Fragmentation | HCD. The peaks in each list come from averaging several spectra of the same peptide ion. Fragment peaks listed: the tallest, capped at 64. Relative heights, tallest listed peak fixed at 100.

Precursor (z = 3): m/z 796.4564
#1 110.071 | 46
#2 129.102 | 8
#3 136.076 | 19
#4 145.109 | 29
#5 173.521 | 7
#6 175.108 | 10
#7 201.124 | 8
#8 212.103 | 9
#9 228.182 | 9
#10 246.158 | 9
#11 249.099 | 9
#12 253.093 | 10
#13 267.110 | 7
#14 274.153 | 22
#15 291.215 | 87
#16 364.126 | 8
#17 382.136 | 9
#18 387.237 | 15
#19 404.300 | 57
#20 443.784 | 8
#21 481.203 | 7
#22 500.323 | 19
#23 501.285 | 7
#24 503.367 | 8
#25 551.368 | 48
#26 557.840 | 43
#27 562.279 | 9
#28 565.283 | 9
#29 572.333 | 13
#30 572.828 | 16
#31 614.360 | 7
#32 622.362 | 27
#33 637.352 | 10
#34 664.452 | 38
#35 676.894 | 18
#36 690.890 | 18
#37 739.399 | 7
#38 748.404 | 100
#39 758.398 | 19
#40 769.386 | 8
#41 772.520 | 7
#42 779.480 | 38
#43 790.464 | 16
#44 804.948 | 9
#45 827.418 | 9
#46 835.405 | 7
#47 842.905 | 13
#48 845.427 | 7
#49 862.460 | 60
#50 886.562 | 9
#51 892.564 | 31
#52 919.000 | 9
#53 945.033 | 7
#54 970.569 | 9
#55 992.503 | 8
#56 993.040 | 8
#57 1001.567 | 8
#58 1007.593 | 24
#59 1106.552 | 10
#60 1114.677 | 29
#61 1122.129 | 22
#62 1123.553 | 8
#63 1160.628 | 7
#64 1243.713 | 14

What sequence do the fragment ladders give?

The precursor ion at m/z 796.4564 carries charge 3+, so its neutral mass is 2386.347 Da.

y ions in order from the C-terminus, measured from water plus a proton (19.018):
y1 291.215: +272.197 = K(+144.10)
y2 404.300: +113.085 = L/I
y3 551.368: +147.068 = F
y4 664.452: +113.084 = L/I
y5 779.480: +115.028 = D
y6 892.564: +113.084 = L/I
y7 1007.593: +115.029 = D
From the final y ion to the full peptide (MH+): 1379.76 = an unresolved gap

b series from the N-terminal end, starting value H+ (1.007):
b1 274.153: +273.146 = E with the terminal +144.10
b2 387.237: +113.084 = L/I
b3 500.323: +113.086 = L/I
b4 772.520: +272.197 = K(+144.10)
b5 886.562: +114.042 = N
b7 1114.677: +228.115 = a gap that fits D + L/I, or E + V (order open)
b8 1243.713: +129.036 = E

From b 1243.713, y 1007.593 and the neutral mass: 137.06 = H

From these steps alone: [+144.1021]-ELLK[+144.1021]N(228.115 Da)EHDLDLFLK[+144.1021]. Any L could be I.

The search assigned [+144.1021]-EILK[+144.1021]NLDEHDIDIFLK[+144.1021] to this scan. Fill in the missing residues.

228.115 Da is LD, whose residues add up to 228.111.
Its calculated mass is 2386.347 Da, and the precursor gives 2386.347.

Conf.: 99%
Fragment ions:
ion	m/z
y1	291.215
y2	404.300
y3	551.368
y4	664.452
y5	779.480
y6	892.564
y7	1007.593
y8(2+)	572.828
y9(2+)	637.352
b1	274.153
b2	387.237
b3	500.323
b4	772.520
b5	886.562
b5(2+)	443.784
b7	1114.677
b7(2+)	557.840
b8	1243.713
b8(2+)	622.362
b9(2+)	690.890
b10(2+)	748.404
b11(2+)	804.948
b12(2+)	862.460
b13(2+)	919.000
b10-H2O(2+)	739.399
a1	246.158
internal EH-H2O	249.099
internal HD	253.093
internal EH	267.110
internal DEH-H2O	364.126
internal DEH	382.136
internal HDID	481.203
immonium H	110.071
whole tag	145.109